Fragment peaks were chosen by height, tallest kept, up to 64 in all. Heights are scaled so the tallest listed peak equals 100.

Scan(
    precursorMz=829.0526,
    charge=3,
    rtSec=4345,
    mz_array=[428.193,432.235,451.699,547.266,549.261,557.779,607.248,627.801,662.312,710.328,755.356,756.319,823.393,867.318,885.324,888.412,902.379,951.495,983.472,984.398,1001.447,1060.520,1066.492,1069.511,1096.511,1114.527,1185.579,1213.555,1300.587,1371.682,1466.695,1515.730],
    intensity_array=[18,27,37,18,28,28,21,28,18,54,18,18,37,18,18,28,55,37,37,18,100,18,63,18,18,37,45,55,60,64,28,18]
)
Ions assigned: 432.235 = y3+ +AWR; 547.266 = y4+ +D; 710.328 = y5+ +Y; 823.393 = y6+ +L; 1066.492 = y8+ +DQ; 1213.555 = y9+ +F; 1300.587 = y10+ +S; 902.379 = b8+; 1001.447 = b9+ +V; 1114.527 = b10+ +I; 1185.579 = b11+ +A; 1466.695 = y12-H2O+; 885.324 = b8-NH3+; 984.398 = b9-NH3+; 1096.511 = b10-H2O+
Peptide call: QAC[Carbamidomethyl]LDQDAVIASFDQLYDAWR
Posterior probability: 99%
PTMs: carbamidomethylation on C3
Chemical formula: C109H161N29O36S
Share of listed intensity explained: 58%
Cleavages seen: 10 of 20
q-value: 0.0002
From protein: Hyaluronan and proteoglycan link protein 1 (Hapln1, Q9QUP5)
Location: 181-201
Taxon: Mus musculus
Observed mass: 2484.136 Da
Residues the ladder does not order: Q1-A8, D14-Q15, A19-R21

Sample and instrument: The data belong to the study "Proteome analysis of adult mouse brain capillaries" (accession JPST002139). The material is from Mus musculus. Brain capillary fractions isolated from single mouse brains and whole brain lysates; trypsin digestion with phase transfer surfactant; nanoLC on TripleTOF, information-dependent acquisition (IDA) and DIA/SWATH for quantification. Sample conditions: time: adult. Enzyme used for proteolysis: trypsin. Data acquired on TripleTOF 5600.